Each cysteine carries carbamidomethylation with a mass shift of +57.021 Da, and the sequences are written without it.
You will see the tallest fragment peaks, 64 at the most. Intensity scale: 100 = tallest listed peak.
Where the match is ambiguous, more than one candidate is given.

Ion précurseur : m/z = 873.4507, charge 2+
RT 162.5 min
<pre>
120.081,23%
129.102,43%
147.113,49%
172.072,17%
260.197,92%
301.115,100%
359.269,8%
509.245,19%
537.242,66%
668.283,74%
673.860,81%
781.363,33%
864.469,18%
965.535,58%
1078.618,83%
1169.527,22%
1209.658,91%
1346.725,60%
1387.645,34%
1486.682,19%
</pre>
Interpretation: GNEVHMLTTGEFAVLK
P(correct): 0.99
Formula: C77H124N20O24S; Mass error: +2.9 ppm; Matched intensity: 100%; Bonds covered: 11 of 15; Protein's organism: Pseudomonas putida
Peak labels: F immonium at 120.081, y1-H2O at 129.102, y1 at 147.113, b2 at 172.072, y2 at 260.197, b3 at 301.115, y3 at 359.269, a5 at 509.245, b5 at 537.242, b6 at 668.283, y12++ at 673.860, b7 at 781.363, y8 at 864.469, y9 at 965.535, y10 at 1078.618, b11 at 1169.527, y11 at 1209.658, y12 at 1346.725, b13 at 1387.645, b14 at 1486.682

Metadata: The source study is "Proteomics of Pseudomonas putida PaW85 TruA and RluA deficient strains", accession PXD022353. Organism: Pseudomonas putida KT2440. Recorded for this sample: strain: PaW85 (KT2440 isogenic); material: whole cells; genotype: truA deletion; medium: M9 glucose + casamino acids; time: mid-log phase. The proteins had been digested by trypsin. Instrument for these spectra: LTQ Orbitrap XL.